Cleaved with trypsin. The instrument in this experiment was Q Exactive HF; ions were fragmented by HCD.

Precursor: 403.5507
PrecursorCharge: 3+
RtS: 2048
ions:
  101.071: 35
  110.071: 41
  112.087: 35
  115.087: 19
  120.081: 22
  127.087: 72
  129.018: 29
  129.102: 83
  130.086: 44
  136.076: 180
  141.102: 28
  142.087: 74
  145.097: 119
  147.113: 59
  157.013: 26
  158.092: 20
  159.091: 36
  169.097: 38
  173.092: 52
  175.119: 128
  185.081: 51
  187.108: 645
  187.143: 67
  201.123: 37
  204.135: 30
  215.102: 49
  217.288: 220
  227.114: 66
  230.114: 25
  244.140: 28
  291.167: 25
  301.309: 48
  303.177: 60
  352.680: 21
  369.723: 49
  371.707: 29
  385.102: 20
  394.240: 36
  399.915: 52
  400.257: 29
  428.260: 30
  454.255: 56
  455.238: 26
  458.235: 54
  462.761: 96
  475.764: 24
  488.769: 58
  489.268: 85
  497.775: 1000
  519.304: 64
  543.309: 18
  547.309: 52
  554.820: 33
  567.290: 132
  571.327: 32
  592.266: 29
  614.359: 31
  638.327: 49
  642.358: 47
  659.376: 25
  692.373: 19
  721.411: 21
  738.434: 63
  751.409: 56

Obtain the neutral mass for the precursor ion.
1207.630 Da, calculated as (m/z − 1.00728) × 3.

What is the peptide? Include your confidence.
{"DVSRLAYTQR": "99%"}

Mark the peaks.
- y1, 175.12
- y2, 303.18
- y4, 567.29
- y5, 638.33
- y6, 751.41
- y7^2, 454.26
- y8^2, 497.78
- y9^2, 547.31
- b2, 215.10
- b4, 458.24
- b6, 642.36
- y1-17, 158.09
- y8-18^2, 488.77
- y8-17^2, 489.27
- a2, 187.11
- a6, 614.36
- TQ internal, 230.11
- SR internal, 244.14
- SRLA internal, 428.26
- Imm-Q, 101.07
- Imm-R-17, 112.09
- Imm-Y, 136.08